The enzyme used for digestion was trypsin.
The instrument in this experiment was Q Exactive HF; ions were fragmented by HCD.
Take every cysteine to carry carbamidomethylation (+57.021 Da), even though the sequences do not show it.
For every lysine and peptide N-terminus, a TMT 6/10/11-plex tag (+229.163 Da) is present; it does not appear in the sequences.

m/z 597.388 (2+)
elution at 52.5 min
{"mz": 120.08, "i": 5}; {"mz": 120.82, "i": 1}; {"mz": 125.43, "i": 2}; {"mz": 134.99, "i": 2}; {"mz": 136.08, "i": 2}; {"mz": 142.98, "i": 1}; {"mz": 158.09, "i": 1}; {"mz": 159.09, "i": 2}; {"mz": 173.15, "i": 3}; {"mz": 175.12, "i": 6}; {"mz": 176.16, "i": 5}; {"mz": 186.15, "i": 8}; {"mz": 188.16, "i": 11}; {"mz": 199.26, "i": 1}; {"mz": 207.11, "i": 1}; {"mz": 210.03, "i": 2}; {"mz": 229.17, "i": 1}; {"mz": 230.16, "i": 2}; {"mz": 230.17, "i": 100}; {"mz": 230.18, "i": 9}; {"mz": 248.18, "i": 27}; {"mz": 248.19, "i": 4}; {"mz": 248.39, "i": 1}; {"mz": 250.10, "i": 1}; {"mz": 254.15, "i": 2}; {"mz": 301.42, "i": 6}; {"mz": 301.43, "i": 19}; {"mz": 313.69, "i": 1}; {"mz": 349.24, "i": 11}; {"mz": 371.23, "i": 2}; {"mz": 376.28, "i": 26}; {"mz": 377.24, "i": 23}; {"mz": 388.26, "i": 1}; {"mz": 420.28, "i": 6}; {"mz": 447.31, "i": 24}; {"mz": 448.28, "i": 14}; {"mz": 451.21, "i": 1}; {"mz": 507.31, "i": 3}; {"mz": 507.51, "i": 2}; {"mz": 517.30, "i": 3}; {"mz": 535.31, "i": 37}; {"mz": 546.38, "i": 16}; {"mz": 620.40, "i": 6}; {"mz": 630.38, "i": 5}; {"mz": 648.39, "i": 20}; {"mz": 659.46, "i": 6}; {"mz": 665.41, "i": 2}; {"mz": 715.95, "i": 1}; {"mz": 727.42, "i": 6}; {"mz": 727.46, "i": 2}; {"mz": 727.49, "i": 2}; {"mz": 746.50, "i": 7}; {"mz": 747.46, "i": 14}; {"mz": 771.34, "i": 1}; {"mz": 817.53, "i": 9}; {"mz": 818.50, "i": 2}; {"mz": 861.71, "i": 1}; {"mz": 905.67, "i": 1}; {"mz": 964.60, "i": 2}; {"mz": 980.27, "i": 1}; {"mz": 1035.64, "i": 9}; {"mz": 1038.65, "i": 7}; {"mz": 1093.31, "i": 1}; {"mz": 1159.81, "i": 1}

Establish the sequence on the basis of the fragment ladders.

At charge 2+, a precursor m/z of 597.388 gives a neutral mass of 1192.761 Da.

Reading the y ions from the C-terminus, with water plus a proton (19.018) as the start:
y1 376.28: +357.26 = K(+229.16)
y2 447.31: +71.03 = A
y3 546.38: +99.07 = V
y4 659.46: +113.08 = L/I
y5 746.50: +87.04 = S
y6 817.53: +71.03 = A
MH+ minus the last y ion: 376.24 = F with the terminal +229.16

Beginning at a proton (1.007), read the b ions from the N-terminus:
b1 377.24: +376.23 = F with the terminal +229.16
b2 448.28: +71.04 = A
b3 535.31: +87.03 = S
b4 648.39: +113.08 = L/I
b5 747.46: +99.07 = V
b6 818.50: +71.04 = A
Subtracting water and the last b ion from MH+: 357.26 = K(+229.16)

FASIVAK, calculated mass 1192.759 Da, is the peptide that was matched. Telling L from I takes more than these masses.

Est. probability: 0.99
Peak assignments: imm. F (120.08), cleaved tag (230.17), a1 (349.24), int ASIV (371.23), y1 (376.28), b1 (377.24), a2 (420.28), y2 (447.31), b2 (448.28), a3 (507.31), b3-H2O (517.30), b3 (535.31), y3 (546.38), a4 (620.40), b4-H2O (630.38), b4 (648.39), y4 (659.46), y5 (746.50), b5 (747.46), y6 (817.53), b6 (818.50)